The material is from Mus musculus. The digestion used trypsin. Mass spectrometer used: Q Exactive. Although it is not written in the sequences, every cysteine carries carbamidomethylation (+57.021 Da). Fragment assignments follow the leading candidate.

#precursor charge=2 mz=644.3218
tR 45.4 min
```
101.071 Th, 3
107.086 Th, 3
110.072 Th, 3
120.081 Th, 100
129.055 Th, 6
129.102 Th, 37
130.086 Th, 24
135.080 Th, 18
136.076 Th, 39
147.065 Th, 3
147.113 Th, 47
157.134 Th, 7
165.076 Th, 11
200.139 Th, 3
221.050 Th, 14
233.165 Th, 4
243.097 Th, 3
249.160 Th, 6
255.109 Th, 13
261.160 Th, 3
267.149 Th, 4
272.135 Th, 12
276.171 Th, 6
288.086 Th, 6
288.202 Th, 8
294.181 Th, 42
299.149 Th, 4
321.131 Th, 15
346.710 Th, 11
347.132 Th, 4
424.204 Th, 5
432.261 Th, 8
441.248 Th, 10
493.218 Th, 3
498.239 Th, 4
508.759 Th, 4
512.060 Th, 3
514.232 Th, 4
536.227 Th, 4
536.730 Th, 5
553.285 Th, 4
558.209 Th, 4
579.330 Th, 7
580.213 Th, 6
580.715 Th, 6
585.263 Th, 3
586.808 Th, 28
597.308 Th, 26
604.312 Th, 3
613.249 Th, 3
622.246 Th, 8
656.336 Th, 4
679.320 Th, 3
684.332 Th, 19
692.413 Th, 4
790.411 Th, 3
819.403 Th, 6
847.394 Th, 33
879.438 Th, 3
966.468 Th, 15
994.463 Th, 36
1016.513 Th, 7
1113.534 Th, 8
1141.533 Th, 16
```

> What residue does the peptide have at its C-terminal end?
That is lysine (K).

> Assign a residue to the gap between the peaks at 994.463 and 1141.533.
Measured gap 147.070 versus residue mass 147.068: a match to phenylalanine (F).

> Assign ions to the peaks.
120.081,immonium F
129.102,y1-H2O
130.086,y1-NH3
136.076,immonium Y
147.113,y1
255.109,b2-NH3
272.135,b2
276.171,y2-H2O
294.181,y2
424.204,b7++
441.248,y3
508.759,y8++
585.263,b5
586.808,y9++
604.312,y4
656.336,a6
684.332,b6
790.411,y6
819.403,a7
847.394,b7
966.468,a8
994.463,b8
1016.513,y8
1113.534,a9
1141.533,b9

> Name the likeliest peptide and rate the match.
DRPESVYFFK
Estimated confidence: 99%
Other contenders: none found

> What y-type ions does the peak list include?
y1, y2, y3, y4, y6, y8 and y9.

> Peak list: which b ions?
b2, b5, b6, b7, b8 and b9.

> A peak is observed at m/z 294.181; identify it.
Ion y2 is the peak at m/z 294.181: the last 2 residues (FK), charge 1+.

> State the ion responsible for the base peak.
The peak at m/z 120.081 is immonium F: the immonium ion of phenylalanine.